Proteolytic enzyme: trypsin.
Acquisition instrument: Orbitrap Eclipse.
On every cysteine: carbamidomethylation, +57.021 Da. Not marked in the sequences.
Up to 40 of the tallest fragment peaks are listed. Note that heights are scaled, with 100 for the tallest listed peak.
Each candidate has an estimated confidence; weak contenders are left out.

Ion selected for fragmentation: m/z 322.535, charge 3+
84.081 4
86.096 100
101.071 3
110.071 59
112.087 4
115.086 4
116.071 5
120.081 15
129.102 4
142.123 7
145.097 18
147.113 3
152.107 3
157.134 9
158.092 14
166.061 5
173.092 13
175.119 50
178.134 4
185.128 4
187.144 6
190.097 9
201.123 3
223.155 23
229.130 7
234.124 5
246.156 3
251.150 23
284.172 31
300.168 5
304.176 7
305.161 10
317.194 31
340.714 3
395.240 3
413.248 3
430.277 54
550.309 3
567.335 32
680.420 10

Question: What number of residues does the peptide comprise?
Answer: A total of 9 residues.

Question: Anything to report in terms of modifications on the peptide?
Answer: No, none.

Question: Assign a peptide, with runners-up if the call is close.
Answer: LTALHIAAR (confidence 0.99)

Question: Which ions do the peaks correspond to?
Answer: L/I immonium = 86.096; H immonium = 110.071; R-NH3 immonium = 112.087; int TA-CO = 145.097; int AL-CO = 157.134; y1-NH3 = 158.092; int TA = 173.092; y1 = 175.119; int AL = 185.128; a2 = 187.144; int LH-CO = 223.155; y2-NH3 = 229.130; y2 = 246.156; int LH = 251.150; y5 2+ = 284.172; y3-NH3 = 300.168; y3 = 317.194; y6 2+ = 340.714; y4-NH3 = 413.248; y4 = 430.277; y5-NH3 = 550.309; y5 = 567.335; y6 = 680.420

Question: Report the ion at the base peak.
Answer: m/z 86.096 = L/I immonium; the immonium ion of leucine or isoleucine.

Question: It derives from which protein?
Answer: Endoplasmic reticulum oxidoreductin, putative (TGME49_300380, S8G1J8), residues 490 to 498.